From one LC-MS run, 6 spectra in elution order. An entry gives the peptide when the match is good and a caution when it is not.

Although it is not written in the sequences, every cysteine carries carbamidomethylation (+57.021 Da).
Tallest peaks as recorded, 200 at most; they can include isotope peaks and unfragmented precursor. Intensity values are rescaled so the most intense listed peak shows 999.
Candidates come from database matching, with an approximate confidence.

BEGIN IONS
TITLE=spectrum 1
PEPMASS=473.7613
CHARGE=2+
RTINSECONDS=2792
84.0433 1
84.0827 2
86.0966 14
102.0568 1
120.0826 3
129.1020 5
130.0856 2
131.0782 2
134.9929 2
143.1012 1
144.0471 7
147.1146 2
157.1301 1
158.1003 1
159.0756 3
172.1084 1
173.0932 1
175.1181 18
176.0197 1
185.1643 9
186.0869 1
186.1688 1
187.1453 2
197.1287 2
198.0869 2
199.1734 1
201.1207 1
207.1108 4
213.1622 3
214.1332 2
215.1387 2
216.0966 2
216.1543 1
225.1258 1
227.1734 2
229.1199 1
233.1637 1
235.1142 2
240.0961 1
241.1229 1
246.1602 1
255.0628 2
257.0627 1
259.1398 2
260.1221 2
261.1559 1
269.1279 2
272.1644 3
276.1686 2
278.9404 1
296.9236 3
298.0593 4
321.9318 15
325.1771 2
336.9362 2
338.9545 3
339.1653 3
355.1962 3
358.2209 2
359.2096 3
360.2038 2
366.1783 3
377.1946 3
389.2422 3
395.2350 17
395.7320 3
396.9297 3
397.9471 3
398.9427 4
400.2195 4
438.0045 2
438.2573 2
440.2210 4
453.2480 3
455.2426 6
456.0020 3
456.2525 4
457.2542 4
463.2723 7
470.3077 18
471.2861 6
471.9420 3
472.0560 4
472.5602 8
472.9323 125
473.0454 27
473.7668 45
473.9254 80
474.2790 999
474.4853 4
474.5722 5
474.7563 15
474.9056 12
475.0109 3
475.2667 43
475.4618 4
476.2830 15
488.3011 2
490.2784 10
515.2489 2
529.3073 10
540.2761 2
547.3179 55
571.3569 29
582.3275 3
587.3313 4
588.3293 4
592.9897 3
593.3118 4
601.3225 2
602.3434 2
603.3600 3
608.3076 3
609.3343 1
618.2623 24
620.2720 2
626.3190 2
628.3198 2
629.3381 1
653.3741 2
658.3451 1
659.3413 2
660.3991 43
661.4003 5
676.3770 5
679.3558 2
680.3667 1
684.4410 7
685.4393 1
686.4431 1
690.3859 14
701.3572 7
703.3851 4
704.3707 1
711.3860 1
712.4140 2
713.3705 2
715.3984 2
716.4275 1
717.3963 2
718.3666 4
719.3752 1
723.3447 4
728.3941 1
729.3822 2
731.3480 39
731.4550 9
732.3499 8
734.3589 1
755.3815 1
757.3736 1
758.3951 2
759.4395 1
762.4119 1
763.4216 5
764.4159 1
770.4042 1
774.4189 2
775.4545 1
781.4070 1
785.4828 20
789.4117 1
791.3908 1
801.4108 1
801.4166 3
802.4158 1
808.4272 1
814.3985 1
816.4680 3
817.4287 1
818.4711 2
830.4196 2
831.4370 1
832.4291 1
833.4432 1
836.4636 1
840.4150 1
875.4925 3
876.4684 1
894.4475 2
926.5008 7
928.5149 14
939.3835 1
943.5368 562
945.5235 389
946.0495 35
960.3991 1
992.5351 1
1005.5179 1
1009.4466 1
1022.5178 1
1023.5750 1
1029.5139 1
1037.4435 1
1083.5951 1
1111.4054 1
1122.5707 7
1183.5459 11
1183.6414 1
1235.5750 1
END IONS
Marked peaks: 84.0433 = Q-NH3 immonium | 86.0966 = L/I immonium | 175.1181 = y1 | 240.0961 = b2-NH3 | 246.1602 = y2 | 377.1946 = y3 | 440.2210 = b4-NH3 | 490.2784 = y4 | 603.3600 = y5 | 690.3859 = y6 | 701.3572 = b6 | 755.3815 = b7-NH3 | 801.4166 = y7-NH3 | 802.4158 = y7-NH3 isotope | 818.4711 = y7
Best candidate: QQSILMAR, 85%
Calculated mass: 945.5066 Da
Explained intensity: 3%

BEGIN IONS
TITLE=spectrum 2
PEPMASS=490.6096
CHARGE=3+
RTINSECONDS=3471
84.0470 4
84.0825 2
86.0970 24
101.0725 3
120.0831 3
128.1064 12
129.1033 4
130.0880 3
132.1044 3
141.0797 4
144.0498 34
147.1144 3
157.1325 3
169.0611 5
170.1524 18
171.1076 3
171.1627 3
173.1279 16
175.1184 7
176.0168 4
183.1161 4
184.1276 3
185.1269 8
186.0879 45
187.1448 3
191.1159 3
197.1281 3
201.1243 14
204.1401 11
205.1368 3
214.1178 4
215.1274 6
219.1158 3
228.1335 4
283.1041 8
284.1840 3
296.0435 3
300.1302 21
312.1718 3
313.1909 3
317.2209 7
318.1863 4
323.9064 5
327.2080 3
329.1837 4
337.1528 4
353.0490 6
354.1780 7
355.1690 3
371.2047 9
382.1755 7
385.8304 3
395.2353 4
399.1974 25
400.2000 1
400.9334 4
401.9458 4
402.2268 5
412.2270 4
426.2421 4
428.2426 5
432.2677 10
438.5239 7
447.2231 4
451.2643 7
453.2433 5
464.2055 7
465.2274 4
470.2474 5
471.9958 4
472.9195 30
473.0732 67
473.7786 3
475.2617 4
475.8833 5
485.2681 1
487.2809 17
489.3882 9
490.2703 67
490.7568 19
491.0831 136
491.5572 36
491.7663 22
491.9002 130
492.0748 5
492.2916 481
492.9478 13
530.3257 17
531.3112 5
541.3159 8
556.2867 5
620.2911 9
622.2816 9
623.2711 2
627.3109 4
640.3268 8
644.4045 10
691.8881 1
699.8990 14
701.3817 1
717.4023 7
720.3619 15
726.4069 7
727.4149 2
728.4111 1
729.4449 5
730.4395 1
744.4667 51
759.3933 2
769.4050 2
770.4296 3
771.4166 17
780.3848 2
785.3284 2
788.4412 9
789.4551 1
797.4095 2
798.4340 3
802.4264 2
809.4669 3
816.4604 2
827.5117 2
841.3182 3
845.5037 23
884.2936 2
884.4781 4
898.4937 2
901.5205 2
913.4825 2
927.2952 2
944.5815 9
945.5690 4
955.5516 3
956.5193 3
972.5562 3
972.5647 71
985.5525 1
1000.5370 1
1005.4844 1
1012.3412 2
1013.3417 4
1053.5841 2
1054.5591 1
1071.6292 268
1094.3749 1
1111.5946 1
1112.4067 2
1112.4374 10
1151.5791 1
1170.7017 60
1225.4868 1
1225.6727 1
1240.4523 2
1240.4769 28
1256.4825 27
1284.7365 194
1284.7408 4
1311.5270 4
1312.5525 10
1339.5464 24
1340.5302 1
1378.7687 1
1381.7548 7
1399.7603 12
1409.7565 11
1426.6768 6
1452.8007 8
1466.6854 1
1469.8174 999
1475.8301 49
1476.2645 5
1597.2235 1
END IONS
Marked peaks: 86.0970 = L/I immonium | 169.0611 = b2-NH3 | 175.1184 = y1 | 186.0879 = b2 | 283.1041 = b3-NH3 | 300.1302 = b3 | 371.2047 = a4 | 382.1755 = b4-NH3 | 399.1974 = b4 | 400.2000 = b4 isotope | 432.2677 = y3 | 451.2643 = y8++ | 699.8990 = y13++ | 717.4023 = y6 | 770.4296 = y7-H2O | 771.4166 = y7-NH3 | 788.4412 = y7 | 901.5205 = y8 | 955.5516 = y9-NH3 | 972.5647 = y9 | 1071.6292 = y10 | 1170.7017 = y11 | 1284.7365 = y12 | 1381.7548 = y13-NH3 | 1469.8174 = parent
Best candidate: ANNVVAIAGIDTRR, 90%
Calculated mass: 1468.8110 Da
Explained intensity: 50%

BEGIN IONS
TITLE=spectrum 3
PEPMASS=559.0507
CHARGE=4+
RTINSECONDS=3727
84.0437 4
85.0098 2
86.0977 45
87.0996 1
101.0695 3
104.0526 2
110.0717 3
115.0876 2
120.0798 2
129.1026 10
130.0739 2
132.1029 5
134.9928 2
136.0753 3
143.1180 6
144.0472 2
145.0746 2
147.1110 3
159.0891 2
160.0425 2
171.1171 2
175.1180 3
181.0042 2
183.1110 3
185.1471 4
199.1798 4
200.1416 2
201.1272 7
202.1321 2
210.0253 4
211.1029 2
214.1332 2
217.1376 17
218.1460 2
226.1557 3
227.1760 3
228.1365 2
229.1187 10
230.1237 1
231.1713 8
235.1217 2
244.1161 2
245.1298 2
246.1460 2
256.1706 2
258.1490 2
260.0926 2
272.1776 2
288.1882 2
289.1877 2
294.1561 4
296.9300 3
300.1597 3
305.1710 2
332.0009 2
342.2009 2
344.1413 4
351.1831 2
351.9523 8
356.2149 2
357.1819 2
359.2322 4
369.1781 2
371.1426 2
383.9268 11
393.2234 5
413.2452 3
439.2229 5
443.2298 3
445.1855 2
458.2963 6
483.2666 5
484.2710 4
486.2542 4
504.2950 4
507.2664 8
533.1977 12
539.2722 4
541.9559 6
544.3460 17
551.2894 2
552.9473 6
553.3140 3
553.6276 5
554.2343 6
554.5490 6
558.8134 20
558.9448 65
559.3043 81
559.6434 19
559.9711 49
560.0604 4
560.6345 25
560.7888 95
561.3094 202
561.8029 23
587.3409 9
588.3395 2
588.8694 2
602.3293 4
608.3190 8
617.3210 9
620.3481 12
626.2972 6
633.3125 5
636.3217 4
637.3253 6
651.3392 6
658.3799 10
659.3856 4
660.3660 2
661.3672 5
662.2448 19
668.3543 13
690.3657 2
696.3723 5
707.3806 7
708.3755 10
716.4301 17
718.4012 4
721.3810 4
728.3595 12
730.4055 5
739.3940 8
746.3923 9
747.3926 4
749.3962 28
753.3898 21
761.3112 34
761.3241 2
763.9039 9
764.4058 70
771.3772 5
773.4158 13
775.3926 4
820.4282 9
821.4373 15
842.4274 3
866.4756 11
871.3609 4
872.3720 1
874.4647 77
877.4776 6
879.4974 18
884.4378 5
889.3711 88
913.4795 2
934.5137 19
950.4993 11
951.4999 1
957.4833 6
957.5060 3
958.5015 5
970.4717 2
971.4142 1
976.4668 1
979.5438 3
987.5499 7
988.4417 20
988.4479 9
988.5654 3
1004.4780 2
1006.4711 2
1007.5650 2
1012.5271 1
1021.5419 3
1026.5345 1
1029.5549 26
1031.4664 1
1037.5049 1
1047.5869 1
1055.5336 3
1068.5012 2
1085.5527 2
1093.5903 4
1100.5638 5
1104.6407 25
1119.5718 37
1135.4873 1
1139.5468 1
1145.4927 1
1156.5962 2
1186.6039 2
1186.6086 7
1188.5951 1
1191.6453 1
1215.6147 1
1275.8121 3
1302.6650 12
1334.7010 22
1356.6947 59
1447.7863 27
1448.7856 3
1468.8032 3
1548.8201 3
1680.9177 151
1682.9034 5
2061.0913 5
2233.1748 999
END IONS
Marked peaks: 84.0437 = E-H2O immonium | 86.0977 = L/I immonium | 87.0996 = L/I immonium isotope | 101.0695 = Q immonium | 110.0717 = H immonium | 129.1026 = a2 | 147.1110 = y1 | 200.1416 = y2-H2O | 201.1272 = y2-NH3 | 202.1321 = y2-NH3 isotope | 218.1460 = y2 | 245.1298 = b5-H2O++ | 258.1490 = y5++ | 289.1877 = y3 | 294.1561 = b3 | 393.2234 = b4 | 507.2664 = b5 | 554.5490 = parent-H2O++++ | 620.3481 = b6 | 690.3657 = b7-NH3 | 696.3723 = b21+++ | 707.3806 = b7 | 746.3923 = b8-H2O | 747.3926 = b8-H2O isotope | 749.3962 = y7 | 763.9039 = y15++ | 764.4058 = b8 | 820.4282 = y8 | 877.4776 = b9 | 934.5137 = b10 | 957.4833 = y9 | 1047.5869 = b11 | 1085.5527 = y10 | 1186.6039 = y11 | 1356.6947 = y13 | 2233.1748 = parent
Best candidate: GVHVNLSGIGLTQHAPHPEAAK, 60%

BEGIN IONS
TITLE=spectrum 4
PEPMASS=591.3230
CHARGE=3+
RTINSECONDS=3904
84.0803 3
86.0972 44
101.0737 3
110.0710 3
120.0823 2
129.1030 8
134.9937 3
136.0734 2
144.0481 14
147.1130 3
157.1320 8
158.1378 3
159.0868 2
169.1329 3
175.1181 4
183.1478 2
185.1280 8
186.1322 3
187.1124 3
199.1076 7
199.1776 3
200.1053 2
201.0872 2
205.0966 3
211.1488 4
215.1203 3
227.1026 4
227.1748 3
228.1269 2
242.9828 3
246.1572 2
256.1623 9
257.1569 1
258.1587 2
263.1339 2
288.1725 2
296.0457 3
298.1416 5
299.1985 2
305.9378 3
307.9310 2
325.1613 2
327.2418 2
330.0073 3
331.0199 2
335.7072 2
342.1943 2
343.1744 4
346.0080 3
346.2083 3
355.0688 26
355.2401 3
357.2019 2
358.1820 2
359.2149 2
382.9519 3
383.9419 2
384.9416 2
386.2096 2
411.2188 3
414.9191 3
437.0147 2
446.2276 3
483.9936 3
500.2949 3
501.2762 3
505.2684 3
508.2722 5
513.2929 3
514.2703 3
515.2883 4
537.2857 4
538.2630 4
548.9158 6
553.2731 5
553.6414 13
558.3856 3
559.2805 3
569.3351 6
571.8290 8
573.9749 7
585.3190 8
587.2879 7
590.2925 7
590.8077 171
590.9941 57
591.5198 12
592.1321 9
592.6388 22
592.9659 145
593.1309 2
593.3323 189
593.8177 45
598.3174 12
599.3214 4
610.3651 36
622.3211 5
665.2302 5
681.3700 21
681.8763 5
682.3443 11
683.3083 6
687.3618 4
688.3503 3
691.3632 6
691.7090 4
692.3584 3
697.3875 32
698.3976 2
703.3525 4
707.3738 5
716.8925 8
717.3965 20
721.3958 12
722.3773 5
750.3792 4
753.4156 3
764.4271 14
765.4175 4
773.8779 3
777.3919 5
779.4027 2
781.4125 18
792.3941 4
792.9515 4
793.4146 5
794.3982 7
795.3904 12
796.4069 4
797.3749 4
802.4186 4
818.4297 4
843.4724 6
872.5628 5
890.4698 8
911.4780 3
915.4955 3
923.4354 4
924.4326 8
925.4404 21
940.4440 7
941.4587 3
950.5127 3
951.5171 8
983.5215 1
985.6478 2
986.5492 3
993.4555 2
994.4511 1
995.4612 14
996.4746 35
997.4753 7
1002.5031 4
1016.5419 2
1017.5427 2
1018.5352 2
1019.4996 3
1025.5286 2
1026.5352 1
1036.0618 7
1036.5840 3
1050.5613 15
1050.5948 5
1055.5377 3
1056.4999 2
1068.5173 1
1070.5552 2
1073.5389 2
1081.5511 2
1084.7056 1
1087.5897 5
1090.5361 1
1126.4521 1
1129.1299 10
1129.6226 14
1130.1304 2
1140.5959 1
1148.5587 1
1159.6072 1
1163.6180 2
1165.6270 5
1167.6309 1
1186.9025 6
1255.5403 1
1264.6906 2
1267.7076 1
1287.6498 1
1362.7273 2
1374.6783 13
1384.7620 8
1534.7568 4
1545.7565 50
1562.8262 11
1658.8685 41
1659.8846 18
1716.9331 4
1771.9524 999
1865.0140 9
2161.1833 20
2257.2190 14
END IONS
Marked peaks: 84.0803 = K-NH3 immonium | 86.0972 = L/I immonium | 120.0823 = F immonium | 129.1030 = y1-H2O | 147.1130 = y1 | 183.1478 = a2 | 346.2083 = y3 | 411.2188 = b4 | 508.2722 = b5 | 585.3190 = parent-H2O+++ | 681.3700 = y13++ | 681.8763 = y13++ isotope | 716.8925 = y14++ | 722.3773 = b7 | 764.4271 = y7 | 781.4125 = y15++ | 1050.5948 = y10 | 1165.6270 = y11 | 1264.6906 = y12 | 1658.8685 = y16 | 1659.8846 = y16 isotope | 1771.9524 = parent
Best candidate: LPEAPVDTGKGFTLAQK, 90%
Calculated mass: 1770.9516 Da
Explained intensity: 44%

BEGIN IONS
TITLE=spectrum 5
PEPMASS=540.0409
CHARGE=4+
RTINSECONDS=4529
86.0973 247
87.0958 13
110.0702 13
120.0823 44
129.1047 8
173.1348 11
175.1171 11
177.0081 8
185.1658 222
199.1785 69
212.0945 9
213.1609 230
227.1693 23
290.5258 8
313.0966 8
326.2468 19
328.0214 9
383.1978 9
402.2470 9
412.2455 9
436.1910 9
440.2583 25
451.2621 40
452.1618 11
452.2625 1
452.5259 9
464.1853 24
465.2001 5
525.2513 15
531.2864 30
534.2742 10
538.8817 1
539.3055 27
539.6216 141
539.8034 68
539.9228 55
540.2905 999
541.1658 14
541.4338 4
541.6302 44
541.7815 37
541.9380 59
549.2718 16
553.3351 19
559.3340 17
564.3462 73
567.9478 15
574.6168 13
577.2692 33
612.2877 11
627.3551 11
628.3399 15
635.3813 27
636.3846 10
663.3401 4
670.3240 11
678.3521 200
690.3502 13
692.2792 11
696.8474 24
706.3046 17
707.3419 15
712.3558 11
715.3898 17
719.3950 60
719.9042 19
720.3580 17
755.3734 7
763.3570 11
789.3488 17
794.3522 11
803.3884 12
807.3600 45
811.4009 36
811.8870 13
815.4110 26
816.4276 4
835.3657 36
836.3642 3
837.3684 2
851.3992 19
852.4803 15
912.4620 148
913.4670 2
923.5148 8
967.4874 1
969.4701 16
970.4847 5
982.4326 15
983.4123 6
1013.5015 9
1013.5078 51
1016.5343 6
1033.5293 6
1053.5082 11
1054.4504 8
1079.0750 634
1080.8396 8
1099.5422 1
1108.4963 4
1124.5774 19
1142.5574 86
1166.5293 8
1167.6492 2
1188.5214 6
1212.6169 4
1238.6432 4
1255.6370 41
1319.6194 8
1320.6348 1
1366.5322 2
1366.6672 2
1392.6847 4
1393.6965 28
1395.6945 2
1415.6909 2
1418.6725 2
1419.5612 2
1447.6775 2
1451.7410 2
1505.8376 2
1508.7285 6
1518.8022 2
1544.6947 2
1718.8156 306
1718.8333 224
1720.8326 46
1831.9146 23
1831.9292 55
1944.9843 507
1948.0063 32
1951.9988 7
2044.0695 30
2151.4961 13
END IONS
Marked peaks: 86.0973 = L/I immonium | 110.0702 = H immonium | 120.0823 = F immonium | 175.1171 = y1 | 185.1658 = a2 | 213.1609 = b2 | 326.2468 = b3 | 402.2470 = y3 | 464.1853 = internal PNDH | 531.2864 = y4 | 577.2692 = internal PNDHL | 678.3521 = y5 | 696.8474 = y11++ | 811.4009 = y13++ | 815.4110 = y6 | 851.3992 = y14-NH3++ | 912.4620 = y7 | 913.4670 = y7 isotope | 1013.5078 = y8 | 1079.0750 = parent++ | 1142.5574 = y9 | 1255.6370 = y10 | 1392.6847 = y11 | 1718.8333 = y14 | 1831.9146 = y15 | 1944.9843 = y16 | 2044.0695 = y17
Best candidate: IVILPNDHLETPHFEVQR, 99%
Calculated mass: 2156.1378 Da
Explained intensity: 49%

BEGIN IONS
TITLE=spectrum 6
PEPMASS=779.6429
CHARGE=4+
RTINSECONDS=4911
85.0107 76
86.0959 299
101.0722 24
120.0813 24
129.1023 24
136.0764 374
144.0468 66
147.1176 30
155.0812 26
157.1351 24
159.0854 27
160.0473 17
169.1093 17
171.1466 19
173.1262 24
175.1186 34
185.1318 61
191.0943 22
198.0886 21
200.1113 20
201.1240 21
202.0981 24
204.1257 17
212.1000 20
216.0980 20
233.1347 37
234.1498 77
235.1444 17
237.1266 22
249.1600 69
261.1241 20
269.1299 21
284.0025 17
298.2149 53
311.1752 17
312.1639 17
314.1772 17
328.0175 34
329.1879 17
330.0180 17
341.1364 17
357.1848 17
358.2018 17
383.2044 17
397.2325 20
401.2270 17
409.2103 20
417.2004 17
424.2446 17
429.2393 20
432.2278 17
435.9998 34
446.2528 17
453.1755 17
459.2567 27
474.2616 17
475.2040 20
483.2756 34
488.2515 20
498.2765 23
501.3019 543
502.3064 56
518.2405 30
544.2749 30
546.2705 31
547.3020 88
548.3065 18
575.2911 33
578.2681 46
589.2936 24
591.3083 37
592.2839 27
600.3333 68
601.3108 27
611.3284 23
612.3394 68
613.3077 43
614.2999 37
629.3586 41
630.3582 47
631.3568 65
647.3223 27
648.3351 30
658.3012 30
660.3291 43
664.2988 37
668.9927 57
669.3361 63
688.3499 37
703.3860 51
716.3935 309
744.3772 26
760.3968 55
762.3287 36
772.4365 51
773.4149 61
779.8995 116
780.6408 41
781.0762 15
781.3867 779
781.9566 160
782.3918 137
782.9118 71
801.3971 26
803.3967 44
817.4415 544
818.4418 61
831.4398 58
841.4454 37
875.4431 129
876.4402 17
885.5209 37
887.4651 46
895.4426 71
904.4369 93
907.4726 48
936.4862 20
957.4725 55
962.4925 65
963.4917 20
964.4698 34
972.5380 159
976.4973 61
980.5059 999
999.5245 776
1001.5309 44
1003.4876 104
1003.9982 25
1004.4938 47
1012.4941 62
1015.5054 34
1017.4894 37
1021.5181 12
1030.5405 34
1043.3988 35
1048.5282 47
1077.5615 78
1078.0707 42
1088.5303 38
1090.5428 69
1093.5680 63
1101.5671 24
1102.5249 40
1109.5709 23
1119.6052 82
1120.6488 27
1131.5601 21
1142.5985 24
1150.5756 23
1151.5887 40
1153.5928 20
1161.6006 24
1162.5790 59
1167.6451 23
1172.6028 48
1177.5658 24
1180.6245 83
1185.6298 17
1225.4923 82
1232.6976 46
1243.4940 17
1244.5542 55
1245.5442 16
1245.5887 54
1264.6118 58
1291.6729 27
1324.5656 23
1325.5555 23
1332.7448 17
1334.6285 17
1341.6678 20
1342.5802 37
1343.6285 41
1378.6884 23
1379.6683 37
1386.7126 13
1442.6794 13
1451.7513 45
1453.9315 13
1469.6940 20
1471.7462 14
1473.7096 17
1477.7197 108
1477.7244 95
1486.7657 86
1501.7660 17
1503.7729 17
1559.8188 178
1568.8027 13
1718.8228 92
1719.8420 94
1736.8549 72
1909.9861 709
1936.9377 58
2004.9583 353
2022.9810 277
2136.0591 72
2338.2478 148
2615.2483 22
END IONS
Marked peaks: 86.0959 = L/I immonium | 101.0722 = Q immonium | 129.1023 = y1-H2O | 136.0764 = Y immonium | 155.0812 = internal PG | 198.0886 = internal QS-H2O | 201.1240 = internal SL | 216.0980 = internal QS | 249.1600 = a2 | 501.3019 = y5 | 502.3064 = y5 isotope | 547.3020 = y10++ | 592.2839 = b4 | 612.3394 = y6-NH3 | 629.3586 = y6 | 716.3935 = y7 | 744.3772 = b6-H2O | 817.4415 = y8 | 818.4418 = y8 isotope | 895.4426 = b16-H2O++ | 904.4369 = b16++ | 962.4925 = y9-H2O | 963.4917 = y9-H2O isotope | 980.5059 = y9 | 1003.4876 = b18-NH3++ | 1003.9982 = b18-NH3++ isotope | 1004.4938 = b18-NH3++ 2nd isotope | 1093.5680 = y10 | 1180.6245 = y11 | 1264.6118 = b10 | 1291.6729 = y12-NH3 | 1477.7244 = b12 | 1718.8228 = b15-H2O | 1736.8549 = b15 | 2004.9583 = b18-H2O | 2022.9810 = b18 | 2136.0591 = b19 | 2615.2483 = b23
Best candidate: YIWEVAHHDLNVSATAQSLYTSQPGISK, 90%
Calculated mass: 3114.5411 Da
Explained intensity: 38%

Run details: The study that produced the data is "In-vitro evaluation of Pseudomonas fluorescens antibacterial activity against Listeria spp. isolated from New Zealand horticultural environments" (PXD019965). The sample under study is from Pseudomonas fluorescens. Cultures grown 24 h in BHI broth, pelleted; whole-cell lysates urea-denatured, cysteines alkylated with iodoacetamide, trypsin digested; nanoLC-MS/MS on TripleTOF 6600 with information-dependent acquisition, ProteinPilot search against UniProt P. fluorescens. Protease for the digest: trypsin. Instrument | TripleTOF 6600.